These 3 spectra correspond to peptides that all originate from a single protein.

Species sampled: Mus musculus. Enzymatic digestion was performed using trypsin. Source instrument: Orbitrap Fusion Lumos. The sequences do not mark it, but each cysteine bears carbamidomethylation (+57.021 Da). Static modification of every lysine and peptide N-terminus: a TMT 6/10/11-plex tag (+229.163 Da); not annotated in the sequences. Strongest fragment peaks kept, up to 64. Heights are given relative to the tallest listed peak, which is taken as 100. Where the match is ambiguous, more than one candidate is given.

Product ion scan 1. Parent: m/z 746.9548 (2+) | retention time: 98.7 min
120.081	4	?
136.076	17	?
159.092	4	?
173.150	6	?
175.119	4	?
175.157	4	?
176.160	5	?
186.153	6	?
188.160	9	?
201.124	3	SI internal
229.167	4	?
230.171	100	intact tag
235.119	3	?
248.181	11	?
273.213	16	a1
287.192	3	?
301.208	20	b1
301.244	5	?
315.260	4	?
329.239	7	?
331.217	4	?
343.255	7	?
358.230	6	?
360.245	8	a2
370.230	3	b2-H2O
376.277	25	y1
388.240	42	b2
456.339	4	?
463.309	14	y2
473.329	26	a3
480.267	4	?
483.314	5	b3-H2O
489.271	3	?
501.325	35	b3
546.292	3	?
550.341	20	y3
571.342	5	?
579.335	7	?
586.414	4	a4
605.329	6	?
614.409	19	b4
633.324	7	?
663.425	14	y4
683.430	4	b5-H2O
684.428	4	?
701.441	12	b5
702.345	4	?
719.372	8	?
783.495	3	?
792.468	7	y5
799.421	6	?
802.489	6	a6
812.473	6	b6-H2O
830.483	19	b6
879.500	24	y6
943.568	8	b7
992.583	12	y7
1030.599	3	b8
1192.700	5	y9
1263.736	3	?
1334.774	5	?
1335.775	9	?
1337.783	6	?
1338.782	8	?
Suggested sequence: ASIISELSSK
Reliability: almost certain, 99%

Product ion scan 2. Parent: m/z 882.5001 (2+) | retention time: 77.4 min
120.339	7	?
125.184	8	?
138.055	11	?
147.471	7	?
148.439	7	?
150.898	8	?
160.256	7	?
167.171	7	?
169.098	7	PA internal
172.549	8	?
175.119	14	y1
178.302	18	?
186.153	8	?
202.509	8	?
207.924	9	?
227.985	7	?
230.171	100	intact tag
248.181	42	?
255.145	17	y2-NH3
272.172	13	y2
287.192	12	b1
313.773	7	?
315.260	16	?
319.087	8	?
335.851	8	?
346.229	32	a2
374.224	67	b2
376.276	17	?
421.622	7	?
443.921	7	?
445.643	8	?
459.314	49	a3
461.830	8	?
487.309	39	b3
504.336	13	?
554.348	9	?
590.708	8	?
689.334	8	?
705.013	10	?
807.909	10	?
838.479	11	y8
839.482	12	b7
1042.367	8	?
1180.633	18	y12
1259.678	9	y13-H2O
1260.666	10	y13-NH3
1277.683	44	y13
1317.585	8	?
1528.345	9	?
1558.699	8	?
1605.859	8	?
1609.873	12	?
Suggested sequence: GSLPPASSPTSPALPR
Reliability: almost certain, 99%

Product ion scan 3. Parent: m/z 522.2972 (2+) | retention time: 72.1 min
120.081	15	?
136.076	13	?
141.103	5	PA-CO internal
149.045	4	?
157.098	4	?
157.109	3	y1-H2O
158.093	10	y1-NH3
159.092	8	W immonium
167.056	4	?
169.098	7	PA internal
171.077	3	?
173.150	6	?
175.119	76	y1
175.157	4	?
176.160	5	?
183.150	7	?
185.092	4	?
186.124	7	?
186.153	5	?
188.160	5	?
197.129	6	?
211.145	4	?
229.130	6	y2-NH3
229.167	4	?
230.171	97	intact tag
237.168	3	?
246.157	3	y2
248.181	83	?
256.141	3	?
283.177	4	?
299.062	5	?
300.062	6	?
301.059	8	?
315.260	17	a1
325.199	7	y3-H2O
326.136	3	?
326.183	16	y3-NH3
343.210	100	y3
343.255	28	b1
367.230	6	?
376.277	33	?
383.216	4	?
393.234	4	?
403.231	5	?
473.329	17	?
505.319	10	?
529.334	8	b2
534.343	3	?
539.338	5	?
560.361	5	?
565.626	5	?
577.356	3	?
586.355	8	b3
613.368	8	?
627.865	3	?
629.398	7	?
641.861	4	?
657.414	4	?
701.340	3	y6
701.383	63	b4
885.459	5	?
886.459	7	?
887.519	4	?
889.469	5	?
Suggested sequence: LWGDPAR
Reliability: almost certain, 99%

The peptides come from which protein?
SH3 and multiple ankyrin repeat domains protein 1 (Shank1, D3YZU1).